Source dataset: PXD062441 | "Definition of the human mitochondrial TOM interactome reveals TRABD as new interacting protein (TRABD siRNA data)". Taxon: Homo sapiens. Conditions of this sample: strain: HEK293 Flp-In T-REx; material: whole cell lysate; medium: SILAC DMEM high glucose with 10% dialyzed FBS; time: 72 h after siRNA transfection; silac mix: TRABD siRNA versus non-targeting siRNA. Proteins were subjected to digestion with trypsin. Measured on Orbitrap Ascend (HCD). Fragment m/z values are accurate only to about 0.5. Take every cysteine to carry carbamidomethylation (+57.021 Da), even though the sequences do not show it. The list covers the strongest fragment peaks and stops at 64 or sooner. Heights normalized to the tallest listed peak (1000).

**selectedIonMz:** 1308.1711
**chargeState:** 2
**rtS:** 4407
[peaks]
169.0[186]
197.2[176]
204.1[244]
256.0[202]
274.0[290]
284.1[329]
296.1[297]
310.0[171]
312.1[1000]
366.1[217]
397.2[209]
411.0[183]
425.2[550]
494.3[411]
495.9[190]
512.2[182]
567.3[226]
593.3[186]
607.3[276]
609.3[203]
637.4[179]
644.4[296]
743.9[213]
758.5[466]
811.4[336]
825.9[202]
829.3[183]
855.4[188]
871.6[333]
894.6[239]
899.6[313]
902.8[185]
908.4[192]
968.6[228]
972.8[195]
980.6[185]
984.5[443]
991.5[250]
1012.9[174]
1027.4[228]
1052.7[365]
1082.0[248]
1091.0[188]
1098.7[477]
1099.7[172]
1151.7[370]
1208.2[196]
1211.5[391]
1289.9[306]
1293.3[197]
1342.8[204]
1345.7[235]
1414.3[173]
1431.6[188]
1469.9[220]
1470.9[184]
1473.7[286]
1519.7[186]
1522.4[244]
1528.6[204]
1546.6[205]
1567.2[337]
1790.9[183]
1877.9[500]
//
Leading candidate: ISIPVDISDSDMMLNIINSSITTK[Label:13C(6)15N(2)]
ID confidence: high
Calculated mass: 2614.3325 Da | Precursor error: -1.9 ppm | Intensity explained: 32% | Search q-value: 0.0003 | From protein: T-complex protein 1 subunit gamma (CCT3, P49368) | Protein positions: 140-163 | Organism: Homo sapiens | Observed mass: 2614.328 Da
Marked peaks: 1877.9: y17, 1098.7: y10, 758.5: y7, 984.5: y9, 1211.5: y11, 1151.7: y21^2, 871.6: y8, 296.1: b3-18, 644.4: y6, 1473.7: y13, 607.3: b6-18, 1027.4: b10, 1342.8: y12, 256.0: y2, 1208.2: y22^2, 411.0: b4, 1790.9: y16, 1099.7: y10 iso1